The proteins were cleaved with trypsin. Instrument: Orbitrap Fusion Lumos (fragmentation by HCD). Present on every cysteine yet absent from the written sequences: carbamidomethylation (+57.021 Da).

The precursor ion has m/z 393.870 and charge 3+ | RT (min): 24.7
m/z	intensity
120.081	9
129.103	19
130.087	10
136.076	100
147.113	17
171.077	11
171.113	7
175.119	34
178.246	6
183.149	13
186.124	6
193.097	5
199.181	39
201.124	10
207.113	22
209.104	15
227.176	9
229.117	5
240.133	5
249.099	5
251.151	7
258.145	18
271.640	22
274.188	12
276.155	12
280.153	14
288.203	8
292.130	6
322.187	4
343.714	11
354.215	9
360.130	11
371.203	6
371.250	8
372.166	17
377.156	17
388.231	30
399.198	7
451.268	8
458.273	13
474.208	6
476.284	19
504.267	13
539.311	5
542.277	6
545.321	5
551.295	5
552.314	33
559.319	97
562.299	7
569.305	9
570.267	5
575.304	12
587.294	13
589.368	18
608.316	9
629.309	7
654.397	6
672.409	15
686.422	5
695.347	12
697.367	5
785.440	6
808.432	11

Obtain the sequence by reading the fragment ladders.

The 3+ precursor ion, m/z 393.870, has neutral mass 1178.588 Da.

y ladder, starting at 19.018 for water plus a proton, read from the C-terminus:
y1 175.119: +156.101 = R
y2 274.188: +99.069 = V
y3 388.231: +114.043 = N
y4 551.295: +163.064 = Y
y5 608.316: +57.021 = G
y6 695.347: +87.031 = S
y7 808.432: +113.085 = L/I
Delta mass, final y ion to intact peptide (MH+): 371.16 = residues not identified by this step

The b ladder begins at 1.007 (a proton) and is read from the N-terminus:
b ion 372.166: +371.159 = residues not identified by this step
b ion 629.309: +257.143 = a gap that may be E + K, or R + T (this step gives no order)

From these steps alone: <371.159>LSGYNVR. Each L may be isoleucine.

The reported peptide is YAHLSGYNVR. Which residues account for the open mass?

- YAH: calculated 371.159, observed 371.159
Total: 1178.583 Da calculated, 1178.588 Da from the precursor.

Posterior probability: 99%
Marked peaks: y1 175.119 | y2 274.188 | y3 388.231 | y4 551.295 | y5 608.316 | y6 695.347 | y7 808.432 | b3 372.166 | b6 629.309 | y3-NH3 371.203 | a2 207.113 | internal LSG-H2O 240.133 | internal LSG 258.145 | internal AHL 322.187 | imm(Y) 136.076